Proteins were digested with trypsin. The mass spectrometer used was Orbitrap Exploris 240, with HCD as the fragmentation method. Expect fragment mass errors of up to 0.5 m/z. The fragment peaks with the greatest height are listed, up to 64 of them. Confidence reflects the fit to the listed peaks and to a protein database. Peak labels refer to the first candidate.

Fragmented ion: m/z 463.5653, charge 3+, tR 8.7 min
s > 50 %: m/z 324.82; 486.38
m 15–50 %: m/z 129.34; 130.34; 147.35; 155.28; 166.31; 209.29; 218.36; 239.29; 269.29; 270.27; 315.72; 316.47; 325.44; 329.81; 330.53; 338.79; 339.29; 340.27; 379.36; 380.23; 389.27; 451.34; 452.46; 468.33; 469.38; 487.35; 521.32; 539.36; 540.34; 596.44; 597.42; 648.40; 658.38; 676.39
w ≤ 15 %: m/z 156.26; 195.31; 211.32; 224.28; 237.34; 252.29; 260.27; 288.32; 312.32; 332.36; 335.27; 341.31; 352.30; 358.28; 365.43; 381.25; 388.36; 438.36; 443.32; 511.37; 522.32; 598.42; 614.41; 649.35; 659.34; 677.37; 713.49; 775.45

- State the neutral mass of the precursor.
  1387.674 Da. Working: subtract the proton mass 1.00728 from the m/z, then multiply by 3.

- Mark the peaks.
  {"y1 +K": 147.35, "y2 +A": 218.36, "y3 +N": 332.36, "y4 +G": 389.27, "y5 +P": 486.38, "y6 +Q": 614.41, "y7 +V": 713.49, "b2 +HT": 239.29, "b4 +WN": 539.36, "b5 +H": 676.39, "b5++": 338.79, "b6 +V": 775.45, "b6++": 388.36, "b7++ +Q": 452.46, "y1-H2O": 129.34, "y5-H2O": 468.33, "b4-H2O": 521.32, "b5-H2O": 658.38, "a2": 211.32, "y5 13C": 487.35, "b4-H2O 13C": 522.32, "b4 13C": 540.34, "b5 13C": 677.37}

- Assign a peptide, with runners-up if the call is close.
  HTWNHVQPGNAK - almost certain